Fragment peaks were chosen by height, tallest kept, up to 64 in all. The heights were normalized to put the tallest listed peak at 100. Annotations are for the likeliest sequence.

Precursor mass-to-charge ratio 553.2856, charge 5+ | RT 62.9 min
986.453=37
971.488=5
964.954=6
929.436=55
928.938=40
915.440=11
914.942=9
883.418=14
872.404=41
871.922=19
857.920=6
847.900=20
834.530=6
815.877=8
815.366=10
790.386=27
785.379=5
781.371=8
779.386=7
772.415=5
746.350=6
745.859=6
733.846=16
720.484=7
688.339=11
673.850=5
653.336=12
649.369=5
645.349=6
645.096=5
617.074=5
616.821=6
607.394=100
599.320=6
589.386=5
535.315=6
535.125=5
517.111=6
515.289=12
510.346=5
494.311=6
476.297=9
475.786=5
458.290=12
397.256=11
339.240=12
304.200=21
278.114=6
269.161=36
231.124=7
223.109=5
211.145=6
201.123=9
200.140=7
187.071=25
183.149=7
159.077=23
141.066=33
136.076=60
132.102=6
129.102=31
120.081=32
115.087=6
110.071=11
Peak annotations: 607.39 (y5); 136.08 (immonium Y); 269.16 (y2); 120.08 (immonium F); 187.07 (b2); 159.08 (a2); 304.20 (y5++); 883.42 (b16++); 339.24 (internal-PLK); 110.07 (immonium H); 397.26 (y3); 476.30 (internal-PLKH); 781.37 (b14++); 720.48 (y6); 132.10 (y1); 964.95 (b17++); 834.53 (y7); 510.35 (y4); 785.38 (b7)
Match: ADIAREEASNFRSNFGYNIPLKHL (prob. 0.90)
Bonds covered: 11 of 23; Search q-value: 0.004; Protein match: Proteasome subunit alpha type-3 (PSMA3, P25788); Residues: 89-112; Species: Homo sapiens; Stretches of unproven order: A1-D2, I3-E7, A8-N14, F15-G16

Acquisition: The study covers Escherichia coli and Homo sapiens. Sample details: strain: A549; material: cells. These peptides were analyzed without prior protease digestion. Instrument = Orbitrap Exploris 480; fragmentation = HCD.